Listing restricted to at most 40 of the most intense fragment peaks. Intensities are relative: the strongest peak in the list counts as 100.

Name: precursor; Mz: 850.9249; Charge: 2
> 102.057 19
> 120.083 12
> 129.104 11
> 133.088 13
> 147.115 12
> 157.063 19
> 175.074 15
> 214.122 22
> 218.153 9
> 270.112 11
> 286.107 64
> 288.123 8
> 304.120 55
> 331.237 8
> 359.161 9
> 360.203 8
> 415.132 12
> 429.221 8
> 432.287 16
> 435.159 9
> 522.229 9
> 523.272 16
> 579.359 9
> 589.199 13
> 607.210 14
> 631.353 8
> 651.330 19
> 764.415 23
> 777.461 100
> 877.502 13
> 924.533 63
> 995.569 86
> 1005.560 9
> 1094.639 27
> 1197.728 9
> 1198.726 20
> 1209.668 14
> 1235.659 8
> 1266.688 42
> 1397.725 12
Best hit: SSEMGDVAFPTFTLAK (high)
Monoisotopic mass: 1699.8127 Da
Intensity explained: 75%
Backbone bonds with an ion: 13 of 15
Source protein: Arginine--tRNA ligase (argS, A0A9Q3T0F8)
Order taken from the database: P10-T11
Annotation:
ion	m/z
immonium E	102.057
immonium F	120.083
y1-H2O+	129.104
y1+	147.115
b2-H2O+	157.063
b2+	175.074
y2+	218.153
b3-H2O+	286.107
b3+	304.120
y3+	331.237
y4+	432.287
b4+	435.159
y5+	579.359
b6-H2O+	589.199
b6+	607.210
int PTFTLA	631.353
y7+	777.461
y8+	924.533
y9+	995.569
y10+	1094.639
y11+	1209.668
y12+	1266.688
y13+	1397.725

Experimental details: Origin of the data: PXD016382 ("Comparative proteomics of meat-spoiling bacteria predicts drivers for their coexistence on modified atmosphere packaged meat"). Sample conditions: material: bacterial cells; medium: meat simulation medium; time: exponential growth phase. Proteins were proteolysed with trypsin. Instrument: Q Exactive HF-X; fragmentation: HCD.